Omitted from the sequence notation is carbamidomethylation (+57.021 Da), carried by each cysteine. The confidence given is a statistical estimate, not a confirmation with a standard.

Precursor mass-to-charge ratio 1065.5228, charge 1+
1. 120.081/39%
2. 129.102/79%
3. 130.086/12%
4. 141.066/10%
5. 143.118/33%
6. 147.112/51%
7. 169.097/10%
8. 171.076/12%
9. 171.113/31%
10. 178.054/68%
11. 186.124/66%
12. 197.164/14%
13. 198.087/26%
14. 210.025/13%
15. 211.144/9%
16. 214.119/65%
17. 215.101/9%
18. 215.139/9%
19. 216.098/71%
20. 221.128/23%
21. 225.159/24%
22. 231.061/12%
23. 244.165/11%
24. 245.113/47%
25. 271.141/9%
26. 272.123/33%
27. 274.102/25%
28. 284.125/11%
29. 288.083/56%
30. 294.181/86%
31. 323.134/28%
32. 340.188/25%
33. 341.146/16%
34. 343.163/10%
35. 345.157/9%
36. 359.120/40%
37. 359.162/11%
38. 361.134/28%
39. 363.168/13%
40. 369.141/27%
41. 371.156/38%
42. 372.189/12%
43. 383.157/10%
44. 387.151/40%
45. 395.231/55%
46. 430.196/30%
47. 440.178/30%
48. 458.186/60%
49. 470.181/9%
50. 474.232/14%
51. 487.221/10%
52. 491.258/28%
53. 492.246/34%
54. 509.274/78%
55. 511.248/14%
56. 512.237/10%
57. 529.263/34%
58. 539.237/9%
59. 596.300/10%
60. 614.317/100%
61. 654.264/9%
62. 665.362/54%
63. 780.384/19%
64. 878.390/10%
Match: AVDDGVNTFK, almost certain
PTMs: none
Elemental formula: C46H72N12O17
Matched intensity: 46%
Backbone bonds with an ion: 8 of 9
Measured neutral mass: 1064.516 Da
Order not fixed by the main ion series: A1-V2
Fragment ions:
| m/z | ion |
|---|---|
| 120.081 | immonium F |
| 129.102 | y1-H2O |
| 143.118 | a2 |
| 147.112 | y1 |
| 171.113 | b2 |
| 271.141 | int(GVN) |
| 272.123 | int(DGV) |
| 288.083 | int(DDG) |
| 294.181 | y2 |
| 345.157 | int(NTF-H2O) |
| 363.168 | int(NTF) |
| 372.189 | int(GVNT) |
| 387.151 | int(VDDG) |
| 395.231 | y3 |
| 430.196 | a5 |
| 440.178 | b5-H2O |
| 458.186 | b5 |
| 491.258 | y4-H2O |
| 509.274 | y4 |
| 539.237 | b6-H2O |
| 654.264 | b7-NH3 |
| 665.362 | y6 |
| 780.384 | y7 |
| 878.390 | y8-NH3 |

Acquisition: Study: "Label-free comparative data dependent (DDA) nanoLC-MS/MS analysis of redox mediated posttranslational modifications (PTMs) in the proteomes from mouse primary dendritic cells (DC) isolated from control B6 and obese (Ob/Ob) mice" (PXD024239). Species: Mus musculus. The peptides result from digestion with trypsin. Mass spectrometer: Q Exactive HF.